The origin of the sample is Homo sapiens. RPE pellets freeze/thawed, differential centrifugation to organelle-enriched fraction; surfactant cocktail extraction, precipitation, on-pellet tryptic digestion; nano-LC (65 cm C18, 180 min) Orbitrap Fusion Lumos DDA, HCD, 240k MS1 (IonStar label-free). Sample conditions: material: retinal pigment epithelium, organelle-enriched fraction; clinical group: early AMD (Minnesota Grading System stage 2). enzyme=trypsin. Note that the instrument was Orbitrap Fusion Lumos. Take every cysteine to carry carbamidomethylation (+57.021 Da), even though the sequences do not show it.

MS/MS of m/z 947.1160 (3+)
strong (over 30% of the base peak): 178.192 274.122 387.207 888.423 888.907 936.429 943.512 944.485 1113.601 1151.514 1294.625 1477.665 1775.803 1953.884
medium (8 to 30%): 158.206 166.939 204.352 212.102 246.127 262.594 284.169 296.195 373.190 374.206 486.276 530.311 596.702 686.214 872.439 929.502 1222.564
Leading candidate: LCLVLQSSYPNSPSAASQSYECLHK
Reliability: probable, 90%
Other contenders: -
Molecular formula: C122H191N33O41S2; Theoretical neutral mass: 2838.3317 Da; Error: -1.9 ppm; Matched intensity: 46%; Bond coverage: 9 of 24; Protein: A-kinase anchor protein 6 (AKAP6, Q13023); Position in protein: 437-461
Matched peaks:
  212.102 internal PN
  246.127 a2+
  274.122 b2+
  284.169 y2+
  373.190 internal CLV
  387.207 b3+
  486.276 b4+
  936.429 y7+
  1151.514 y9+
  1222.564 y10+
  1477.665 y13+
  1775.803 y16+